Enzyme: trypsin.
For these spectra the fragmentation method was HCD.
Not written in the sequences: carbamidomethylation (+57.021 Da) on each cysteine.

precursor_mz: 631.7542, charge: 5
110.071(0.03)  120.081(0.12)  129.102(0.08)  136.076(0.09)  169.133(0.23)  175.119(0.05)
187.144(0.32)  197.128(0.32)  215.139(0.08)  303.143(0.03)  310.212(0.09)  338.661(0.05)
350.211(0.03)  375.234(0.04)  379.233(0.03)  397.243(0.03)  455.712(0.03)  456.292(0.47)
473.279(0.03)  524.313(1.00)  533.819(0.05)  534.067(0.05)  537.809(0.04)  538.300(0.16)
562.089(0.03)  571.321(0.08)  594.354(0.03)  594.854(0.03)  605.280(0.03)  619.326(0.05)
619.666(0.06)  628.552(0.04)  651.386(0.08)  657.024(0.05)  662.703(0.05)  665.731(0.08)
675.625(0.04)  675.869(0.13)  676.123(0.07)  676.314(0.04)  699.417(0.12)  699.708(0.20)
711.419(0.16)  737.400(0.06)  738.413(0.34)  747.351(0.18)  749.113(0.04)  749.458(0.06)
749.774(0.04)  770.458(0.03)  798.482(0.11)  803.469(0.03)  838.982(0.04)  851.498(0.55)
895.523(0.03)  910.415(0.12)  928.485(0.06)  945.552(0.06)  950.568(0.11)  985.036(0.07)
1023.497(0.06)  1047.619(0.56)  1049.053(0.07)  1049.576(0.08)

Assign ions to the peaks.
110.07 -> H immonium, 120.08 -> F immonium, 136.08 -> Y immonium, 175.12 -> y1, 303.14 -> b5++, 338.66 -> b6++, 350.21 -> y6++, 455.71 -> b8++, 456.29 -> y4, 473.28 -> y8++, 571.32 -> y5, 605.28 -> b5, 619.33 -> b17+++, 619.67 -> b17+++ isotope, 657.02 -> b18+++, 665.73 -> y18+++, 676.31 -> b6, 699.42 -> y6, 699.71 -> b19+++, 711.42 -> y19+++, 737.40 -> b20+++, 747.35 -> b7, 749.11 -> y20+++, 798.48 -> y7, 803.47 -> y21+++, 910.42 -> b8, 928.49 -> b17++, 945.55 -> y8, 985.04 -> b18++, 1023.50 -> b9, 1049.05 -> b19++

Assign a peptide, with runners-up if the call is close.
#1 (pyro)-QHREAAAYLHGRLQALGLQLFVKDPALR (very strong)
Looks chimeric with: TIPVISLYSLR [z=2] - 215.14 -> b2, 375.23 -> y3, 538.30 -> y4, 651.39 -> y5, 738.41 -> y6, 851.50 -> y7, 950.57 -> y8, 1047.62 -> y9